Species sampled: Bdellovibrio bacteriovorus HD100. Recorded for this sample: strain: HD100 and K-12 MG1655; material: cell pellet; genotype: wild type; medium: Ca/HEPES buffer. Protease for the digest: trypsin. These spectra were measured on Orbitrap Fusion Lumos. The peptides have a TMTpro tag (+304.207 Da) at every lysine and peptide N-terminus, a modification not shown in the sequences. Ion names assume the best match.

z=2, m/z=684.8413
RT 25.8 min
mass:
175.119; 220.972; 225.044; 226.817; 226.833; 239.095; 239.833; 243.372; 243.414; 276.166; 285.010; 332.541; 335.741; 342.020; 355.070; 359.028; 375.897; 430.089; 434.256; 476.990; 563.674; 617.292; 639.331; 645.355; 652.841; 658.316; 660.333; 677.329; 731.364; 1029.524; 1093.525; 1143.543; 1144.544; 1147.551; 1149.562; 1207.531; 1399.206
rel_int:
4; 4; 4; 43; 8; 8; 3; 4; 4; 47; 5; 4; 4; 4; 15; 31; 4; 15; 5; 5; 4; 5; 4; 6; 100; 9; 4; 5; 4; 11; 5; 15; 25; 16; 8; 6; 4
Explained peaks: 652.84: precursor-CH4SO²⁺ | 276.17: y2 | 1029.52: b8-CH4SO | 645.36: b4-CH4SO | 434.26: b1 | 1093.53: b8 | 731.36: y7 | 175.12: y1 | 660.33: y6
Potential peptides: {"EGM[+15.9949]APATDTR": "99%"}
Precursor error: +0.3 ppm
Explained intensity: 41%
Source protein: DOMON-like domain-containing protein (Bd2499, Q6MKA7)
Taxon: Bdellovibrio bacteriovorus